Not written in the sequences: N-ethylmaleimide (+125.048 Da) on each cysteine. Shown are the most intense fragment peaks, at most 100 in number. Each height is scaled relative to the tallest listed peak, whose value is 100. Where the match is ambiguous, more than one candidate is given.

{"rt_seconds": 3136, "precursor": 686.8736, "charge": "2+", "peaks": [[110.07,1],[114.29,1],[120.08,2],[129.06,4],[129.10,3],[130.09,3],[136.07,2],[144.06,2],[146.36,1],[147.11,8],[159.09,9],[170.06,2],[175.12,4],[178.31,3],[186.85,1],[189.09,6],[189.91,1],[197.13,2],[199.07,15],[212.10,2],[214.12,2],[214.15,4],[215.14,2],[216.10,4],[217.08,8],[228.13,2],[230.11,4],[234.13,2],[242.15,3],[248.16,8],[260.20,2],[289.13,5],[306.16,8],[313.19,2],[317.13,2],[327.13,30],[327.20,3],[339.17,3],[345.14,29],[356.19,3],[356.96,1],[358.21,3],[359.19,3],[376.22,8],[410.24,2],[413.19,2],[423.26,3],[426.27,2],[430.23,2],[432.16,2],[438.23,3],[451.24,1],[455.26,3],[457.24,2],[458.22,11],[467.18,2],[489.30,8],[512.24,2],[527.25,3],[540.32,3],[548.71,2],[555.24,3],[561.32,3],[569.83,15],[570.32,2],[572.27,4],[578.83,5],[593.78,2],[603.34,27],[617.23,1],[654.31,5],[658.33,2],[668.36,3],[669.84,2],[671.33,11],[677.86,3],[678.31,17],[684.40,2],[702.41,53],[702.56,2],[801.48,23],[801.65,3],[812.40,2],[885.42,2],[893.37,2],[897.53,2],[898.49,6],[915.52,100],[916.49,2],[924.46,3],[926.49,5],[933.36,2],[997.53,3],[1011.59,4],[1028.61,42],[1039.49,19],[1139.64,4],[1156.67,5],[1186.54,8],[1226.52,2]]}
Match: DTQINVVNLQTK
Estimated probability: 99%
Elemental formula: C58H101N17O21
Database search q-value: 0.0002
Assignments: y1+ 147.11 | y2+ 248.16 | y3+ 376.22 | y4+ 489.30 | y5+ 603.34 | y6+ 702.41 | y7+ 801.48 | y8+ 915.52 | y9+ 1028.61 | y10+ 1156.67 | y10++ 578.83 | b2+ 217.08 | b3+ 345.14 | b4+ 458.22 | b5+ 572.27 | b6+ 671.33 | b9+ 997.53 | y1-H2O+ 129.10 | y1-NH3+ 130.09 | y3-H2O+ 358.21 | y3-NH3+ 359.19 | y6-H2O+ 684.40 | y8-NH3+ 898.49 | y9-NH3+ 1011.59 | y10-NH3+ 1139.64 | y10-H2O++ 569.83 | y10-NH3++ 570.32 | b2-H2O+ 199.07 | b3-H2O+ 327.13 | b5-NH3+ 555.24 | b6-NH3+ 654.31 | a2+ 189.09 | a4+ 430.23 | prec-H2O++ 677.86 | TQ-H2O internal 212.10 | NV internal 214.12 | QI-CO internal 214.15 | IN internal 228.13 | TQ internal 230.11 | QI internal 242.15 | NVV internal 313.19 | INV internal 327.20 | QIN internal 356.19 | QINV internal 455.26

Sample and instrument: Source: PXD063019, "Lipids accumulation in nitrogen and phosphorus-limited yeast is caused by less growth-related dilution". Species listed for the study: Yarrowia lipolytica and Rhodotorula toruloides. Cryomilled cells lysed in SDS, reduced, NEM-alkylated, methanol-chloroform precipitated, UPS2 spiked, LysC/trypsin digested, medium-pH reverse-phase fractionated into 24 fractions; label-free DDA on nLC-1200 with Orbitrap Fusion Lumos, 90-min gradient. Recorded for this sample: strain: IFO0880; material: cells; method: label-free data-dependent acquisition, Orbitrap Fusion Lumos. Proteolysis was carried out with trypsin. Fragmentation method: HCD.